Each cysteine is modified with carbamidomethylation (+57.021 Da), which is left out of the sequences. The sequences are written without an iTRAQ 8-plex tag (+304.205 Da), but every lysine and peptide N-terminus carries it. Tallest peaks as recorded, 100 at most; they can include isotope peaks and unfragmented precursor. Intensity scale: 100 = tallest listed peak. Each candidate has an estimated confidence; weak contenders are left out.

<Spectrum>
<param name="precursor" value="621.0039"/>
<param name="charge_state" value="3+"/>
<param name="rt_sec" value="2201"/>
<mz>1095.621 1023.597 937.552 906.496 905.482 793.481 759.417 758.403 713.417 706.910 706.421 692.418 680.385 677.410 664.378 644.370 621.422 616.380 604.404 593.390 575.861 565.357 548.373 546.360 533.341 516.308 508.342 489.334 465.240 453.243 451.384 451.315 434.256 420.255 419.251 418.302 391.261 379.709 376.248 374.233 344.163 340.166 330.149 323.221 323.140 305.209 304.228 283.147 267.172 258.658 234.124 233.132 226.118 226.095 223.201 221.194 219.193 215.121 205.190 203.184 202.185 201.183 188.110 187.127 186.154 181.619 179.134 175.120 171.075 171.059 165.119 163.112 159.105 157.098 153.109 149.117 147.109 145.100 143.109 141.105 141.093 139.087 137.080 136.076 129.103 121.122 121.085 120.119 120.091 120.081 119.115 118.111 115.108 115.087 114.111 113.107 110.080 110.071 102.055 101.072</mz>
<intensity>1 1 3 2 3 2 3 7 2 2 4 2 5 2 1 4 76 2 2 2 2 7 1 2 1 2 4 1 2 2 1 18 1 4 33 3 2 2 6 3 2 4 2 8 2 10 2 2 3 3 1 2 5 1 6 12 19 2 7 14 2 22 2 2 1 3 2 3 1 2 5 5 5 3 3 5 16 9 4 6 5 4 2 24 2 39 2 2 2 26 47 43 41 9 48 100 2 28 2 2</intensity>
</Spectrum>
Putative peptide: NPQNFYLDNK (confident, 99%)
Mods: only the fixed ones
Chemical formula: C70[13C]14H129N21[15N]2O24
Explained intensity: 52%
Neutral mass: 1859.990 Da
Residues the ladder does not order: none
Annotation: y1 = 451.315, y2 = 565.357, y3 = 680.385, y4 = 793.481, b1 = 419.251, b2 = 516.308, b3 = 644.370, b4 = 758.403, b5 = 905.482, a1 = 391.261, a3 = 616.380, Imm-Q = 101.072, Imm-Y = 136.076, whole tag = 305.209, reporter ion = 113.107, reporter ion = 114.111, reporter ion = 115.108, reporter ion = 118.111, reporter ion = 119.115, reporter ion = 120.119, reporter ion = 121.122, Imm-Y 13C = 137.080, b1 13C = 420.255

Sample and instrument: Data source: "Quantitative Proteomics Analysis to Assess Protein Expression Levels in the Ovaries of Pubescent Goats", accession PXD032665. The sample derives from Capra hircus. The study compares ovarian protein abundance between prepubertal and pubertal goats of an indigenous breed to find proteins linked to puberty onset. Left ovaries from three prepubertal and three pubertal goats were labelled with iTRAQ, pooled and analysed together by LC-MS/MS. Experimental condition: strain: Anhui white goat; material: ovary; itraq mix: prepubertal and pubertal ovaries. Digested with trypsin. Spectra from Q Exactive HF.